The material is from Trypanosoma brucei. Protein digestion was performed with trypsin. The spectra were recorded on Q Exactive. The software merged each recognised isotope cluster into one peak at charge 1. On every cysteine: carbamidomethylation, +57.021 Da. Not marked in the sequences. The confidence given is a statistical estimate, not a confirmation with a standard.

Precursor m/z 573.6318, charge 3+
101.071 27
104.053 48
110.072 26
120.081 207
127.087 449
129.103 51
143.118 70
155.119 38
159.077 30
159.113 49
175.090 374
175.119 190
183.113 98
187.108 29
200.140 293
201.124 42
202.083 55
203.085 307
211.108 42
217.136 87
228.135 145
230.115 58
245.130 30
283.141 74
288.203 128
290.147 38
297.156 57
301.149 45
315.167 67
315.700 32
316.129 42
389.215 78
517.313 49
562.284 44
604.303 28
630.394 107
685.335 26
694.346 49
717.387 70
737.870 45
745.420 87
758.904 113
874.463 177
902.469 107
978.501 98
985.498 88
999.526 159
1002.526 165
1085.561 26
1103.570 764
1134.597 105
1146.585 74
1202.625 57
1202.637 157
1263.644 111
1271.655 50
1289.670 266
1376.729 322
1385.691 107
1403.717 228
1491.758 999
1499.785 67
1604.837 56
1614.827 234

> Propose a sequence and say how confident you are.
1. AMLNSVTQEDLKVDR - 99%

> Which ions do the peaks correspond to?
101.071 [immonium Q], 104.053 [immonium M], 159.113 [internal-SV-CO], 175.090 [a2+], 175.119 [y1+], 183.113 [internal-VT-H2O], 187.108 [internal-SV], 200.140 [internal-LN-CO], 201.124 [internal-VT], 202.083 [internal-NS], 203.085 [b2+], 217.136 [internal-ML-CO], 228.135 [internal-LN], 230.115 [internal-TQ], 245.130 [internal-ML], 283.141 [internal-NSV-H2O], 290.147 [y2+], 297.156 [internal-LNS-H2O], 301.149 [internal-NSV], 315.167 [internal-LNS], 315.700 [y5++], 389.215 [y3+], 517.313 [y4+], 630.394 [y5+], 745.420 [y6+], 758.904 [y13++], 874.463 [y7+], 985.498 [y8-NH3+], 1002.526 [y8+], 1085.561 [y9-H2O+], 1103.570 [y9+], 1202.637 [y10+], 1271.655 [y11-H2O+], 1289.670 [y11+], 1385.691 [y12-H2O+], 1403.717 [y12+]

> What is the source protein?
ATP-dependent 6-phosphofructokinase (pfk, O15648), residues 19 to 33.

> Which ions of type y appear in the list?
y1, y2, y3, y4, y5, y6, y7, y8, y9, y10, y11, y12 and y13.